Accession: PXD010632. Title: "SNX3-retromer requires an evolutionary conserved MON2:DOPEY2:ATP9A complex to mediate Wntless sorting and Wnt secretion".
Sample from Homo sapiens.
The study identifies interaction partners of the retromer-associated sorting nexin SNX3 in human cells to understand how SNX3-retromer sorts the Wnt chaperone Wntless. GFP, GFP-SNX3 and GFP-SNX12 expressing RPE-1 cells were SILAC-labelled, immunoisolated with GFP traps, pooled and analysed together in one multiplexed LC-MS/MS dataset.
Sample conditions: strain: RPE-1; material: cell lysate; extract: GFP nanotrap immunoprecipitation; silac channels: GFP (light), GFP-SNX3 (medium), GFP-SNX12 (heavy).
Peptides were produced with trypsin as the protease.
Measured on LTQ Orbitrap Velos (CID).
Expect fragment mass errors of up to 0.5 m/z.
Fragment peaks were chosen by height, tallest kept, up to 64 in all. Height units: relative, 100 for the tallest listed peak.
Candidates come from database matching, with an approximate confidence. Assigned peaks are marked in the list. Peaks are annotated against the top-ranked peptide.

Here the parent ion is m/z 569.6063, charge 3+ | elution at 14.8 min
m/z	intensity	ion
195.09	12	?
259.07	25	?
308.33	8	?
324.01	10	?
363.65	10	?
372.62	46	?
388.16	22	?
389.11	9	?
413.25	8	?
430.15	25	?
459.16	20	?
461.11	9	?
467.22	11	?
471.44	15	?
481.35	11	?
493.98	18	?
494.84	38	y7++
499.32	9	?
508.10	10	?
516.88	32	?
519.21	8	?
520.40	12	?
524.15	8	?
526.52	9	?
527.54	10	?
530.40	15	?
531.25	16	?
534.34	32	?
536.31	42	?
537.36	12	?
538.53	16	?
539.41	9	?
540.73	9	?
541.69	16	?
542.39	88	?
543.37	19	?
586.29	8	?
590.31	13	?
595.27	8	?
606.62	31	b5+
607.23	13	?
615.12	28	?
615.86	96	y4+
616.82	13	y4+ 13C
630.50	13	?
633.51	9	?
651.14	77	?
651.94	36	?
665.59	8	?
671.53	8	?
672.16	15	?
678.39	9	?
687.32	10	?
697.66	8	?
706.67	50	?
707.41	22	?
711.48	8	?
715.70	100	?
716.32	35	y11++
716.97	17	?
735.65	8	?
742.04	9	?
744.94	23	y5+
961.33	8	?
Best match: EM(+15.99)EAELEDER(+10.01)K(+8.01)QR(+10.01)
How sure: almost certain, 99%
Other possibilities: none found
Elemental formula: C48[13C]18H111N11[15N]10O28S | Theoretical neutral mass: 1705.7936 Da | Explained intensity: 17% | Cleavages seen: 5 of 12 | Protein's organism: Homo sapiens | Measured neutral mass: 1705.797 Da | Order taken from the database: E1-M2, E3-E5, E7-D8, R10-R13